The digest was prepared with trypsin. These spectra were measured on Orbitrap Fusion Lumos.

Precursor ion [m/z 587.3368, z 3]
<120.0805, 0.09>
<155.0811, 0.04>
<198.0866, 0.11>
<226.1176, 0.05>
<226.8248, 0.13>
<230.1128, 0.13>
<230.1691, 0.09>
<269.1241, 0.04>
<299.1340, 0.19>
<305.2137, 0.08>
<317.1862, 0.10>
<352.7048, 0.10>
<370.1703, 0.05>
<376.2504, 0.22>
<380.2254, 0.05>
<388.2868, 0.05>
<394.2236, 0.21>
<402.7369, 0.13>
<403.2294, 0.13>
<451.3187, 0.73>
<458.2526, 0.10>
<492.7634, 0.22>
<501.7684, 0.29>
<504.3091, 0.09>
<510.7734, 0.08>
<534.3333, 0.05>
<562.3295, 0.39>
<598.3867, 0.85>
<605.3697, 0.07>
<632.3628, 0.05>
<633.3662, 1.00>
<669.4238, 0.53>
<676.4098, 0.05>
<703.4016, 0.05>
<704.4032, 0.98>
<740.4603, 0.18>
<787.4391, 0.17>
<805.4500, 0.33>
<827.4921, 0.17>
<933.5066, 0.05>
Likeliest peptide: (tmtpro)-AWAATQSAAFK(tmtpro), 0.99
Modifications: a TMTpro tag on the N-terminus and a TMTpro tag on K11 | Chemical formula: C69[13C]14H128N16[15N]4O21 | Calculated mass: 1758.9914 Da | Error: -1.6 ppm | Bonds covered: 10 of 10 | Residues the ladder does not order: none
Assignments: 451.3187 is y1 | 598.3867 is y2 | 669.4238 is y3 | 740.4603 is y4 | 827.4921 is y5 | 376.2504 is b1 | 562.3295 is b2 | 633.3662 is b3 | 704.4032 is b4 | 805.4500 is b5 | 933.5066 is b6 | 787.4391 is b5-H2O | 534.3333 is a2 | 605.3697 is a3 | 676.4098 is a4 | 230.1128 is int. TQ | 120.0805 is imm(F) | 305.2137 is intact tag